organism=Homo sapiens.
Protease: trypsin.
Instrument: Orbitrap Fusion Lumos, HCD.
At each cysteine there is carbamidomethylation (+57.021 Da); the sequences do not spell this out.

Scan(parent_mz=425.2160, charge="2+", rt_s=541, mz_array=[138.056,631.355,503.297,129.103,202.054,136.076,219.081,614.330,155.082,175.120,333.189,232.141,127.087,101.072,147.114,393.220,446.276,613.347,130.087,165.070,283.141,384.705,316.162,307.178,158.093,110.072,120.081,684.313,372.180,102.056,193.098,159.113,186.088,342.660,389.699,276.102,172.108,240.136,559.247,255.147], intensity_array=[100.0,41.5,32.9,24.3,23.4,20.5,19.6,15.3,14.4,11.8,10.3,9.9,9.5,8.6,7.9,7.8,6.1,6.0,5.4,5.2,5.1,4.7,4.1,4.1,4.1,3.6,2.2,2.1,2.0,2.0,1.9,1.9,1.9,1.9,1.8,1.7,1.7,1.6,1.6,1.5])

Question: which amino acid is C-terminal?
R, arginine.

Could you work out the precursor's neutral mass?
Take the m/z, subtract 1.00728, multiply what remains by 2, and you get 848.417 Da.

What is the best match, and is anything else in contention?
#1 AM(ox)QGLTGR (0.99)

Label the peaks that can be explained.
175.120 y1+, 232.141 y2+, 333.189 y3+, 446.276 y4+, 503.297 y5+, 631.355 y6+, 389.699 y7++, 219.081 b2+, 158.093 y1-NH3+, 316.162 y3-NH3+, 613.347 y6-H2O+, 614.330 y6-NH3+, 307.178 y6-H2O++, 155.082 b2-CH4SO+, 283.141 b3-CH4SO+, 393.220 precursor-CH4SO++, 101.072 immonium Q

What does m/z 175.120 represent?
At m/z 175.120 the ion is y1+, which denotes the last residue (R), charge 1+.

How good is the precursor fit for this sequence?
The calculated m/z equals 425.2160; accordingly, the error equals 0.0 ppm.